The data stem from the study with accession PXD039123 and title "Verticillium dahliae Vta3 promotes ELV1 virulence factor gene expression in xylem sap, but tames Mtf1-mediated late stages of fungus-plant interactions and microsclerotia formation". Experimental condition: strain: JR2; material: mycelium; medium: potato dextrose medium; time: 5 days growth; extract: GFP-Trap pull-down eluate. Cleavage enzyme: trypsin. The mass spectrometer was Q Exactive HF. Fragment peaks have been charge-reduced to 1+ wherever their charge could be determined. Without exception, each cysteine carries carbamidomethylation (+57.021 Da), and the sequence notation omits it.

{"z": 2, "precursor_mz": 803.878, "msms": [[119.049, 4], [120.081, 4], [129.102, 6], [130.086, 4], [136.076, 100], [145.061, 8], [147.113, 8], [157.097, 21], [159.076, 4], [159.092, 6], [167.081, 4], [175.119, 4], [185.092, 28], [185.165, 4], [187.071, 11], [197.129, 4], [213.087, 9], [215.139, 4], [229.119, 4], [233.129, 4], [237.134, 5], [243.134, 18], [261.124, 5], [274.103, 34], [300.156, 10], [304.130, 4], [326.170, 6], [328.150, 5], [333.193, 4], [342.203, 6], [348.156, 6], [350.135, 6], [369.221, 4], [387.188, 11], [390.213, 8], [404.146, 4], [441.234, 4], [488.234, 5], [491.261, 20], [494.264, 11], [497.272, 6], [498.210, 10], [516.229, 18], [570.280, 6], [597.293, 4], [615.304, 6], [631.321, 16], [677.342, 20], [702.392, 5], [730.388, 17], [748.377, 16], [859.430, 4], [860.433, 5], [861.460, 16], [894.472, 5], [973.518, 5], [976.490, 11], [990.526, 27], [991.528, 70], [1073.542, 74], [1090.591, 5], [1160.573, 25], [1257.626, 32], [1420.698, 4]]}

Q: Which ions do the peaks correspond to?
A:
m/z 147.113: y1 +K
m/z 333.193: y2 +W
m/z 390.213: y3 +G
m/z 491.261: y4 +T
m/z 677.342: y5 +W
m/z 748.377: y6 +A
m/z 861.460: y7 +L
m/z 976.490: y8 +D
m/z 1073.542: y9 +P
m/z 1160.573: y10 +S
m/z 1257.626: y11 +P
m/z 1420.698: y12 +Y
m/z 187.071: b2 +AD
m/z 350.135: b3 +Y
m/z 129.102: y1-H2O
m/z 130.086: y1-NH3
m/z 159.076: a2
m/z 157.097: internal-PS-CO
m/z 167.081: internal-PS-H2O
m/z 185.092: internal-PS
m/z 213.087: internal-PD
m/z 229.119: internal-DL
m/z 233.129: internal-YP-CO
m/z 261.124: internal-YP
m/z 300.156: internal-DLA
m/z 326.170: internal-PDL
m/z 348.156: internal-YPS
m/z 136.076: immonium Y
m/z 159.092: immonium W

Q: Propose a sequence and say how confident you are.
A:
#1 ADYPSPDLAWTGWK (very high, 99%)

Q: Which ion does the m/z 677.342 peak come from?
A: The peak at m/z 677.342 is assigned to y5, which represents the last 5 residues (WTGWK), charge 1+.